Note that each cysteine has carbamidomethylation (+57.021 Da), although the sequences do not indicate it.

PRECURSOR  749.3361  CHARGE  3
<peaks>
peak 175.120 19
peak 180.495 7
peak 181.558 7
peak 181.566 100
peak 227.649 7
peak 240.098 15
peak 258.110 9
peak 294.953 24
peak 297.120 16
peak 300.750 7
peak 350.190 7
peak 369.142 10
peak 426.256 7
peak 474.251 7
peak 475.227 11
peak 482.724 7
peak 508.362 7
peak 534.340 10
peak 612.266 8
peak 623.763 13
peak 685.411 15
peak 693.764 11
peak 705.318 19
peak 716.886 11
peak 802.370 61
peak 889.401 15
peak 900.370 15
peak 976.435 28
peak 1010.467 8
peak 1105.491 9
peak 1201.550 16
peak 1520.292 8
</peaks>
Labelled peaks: 175.120 y1, 475.227 y4, 705.318 y6, 802.370 y7, 889.401 y8, 976.435 y9, 258.110 b2, 900.370 b7, 240.098 b2-H2O, 369.142 b3-H2O
Matches: {"QEEQEQQIEQSSPTEANDR": "90%"}
Modified residues: none | Theoretical neutral mass: 2244.9731 Da | Backbone bonds with an ion: 8 of 18 | Protein match: Adenylate cyclase (CYR1, P08678) | Protein positions: 17-35 | Neutral mass: 2244.986 Da | Order not shown by the fragments: Q1-E2, E3-Q7, I8-Q10, T14-E15, A16-D18

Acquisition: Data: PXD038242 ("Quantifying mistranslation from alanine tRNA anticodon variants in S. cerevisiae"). The biological material was derived from Saccharomyces cerevisiae. Bead-beating lysis, reduction/alkylation, LysC digestion (or Sulfo-NHS acetylation plus trypsin for Lys variants), C18 stage-tip desalting; C18 nanoLC 95-min gradient, Orbitrap Eclipse data-dependent HCD MS/MS. Recorded for this sample: material: cells; medium: medium lacking leucine and uracil. Protein cleavage by trypsin. Note that the data were acquired on Orbitrap Eclipse with HCD fragmentation.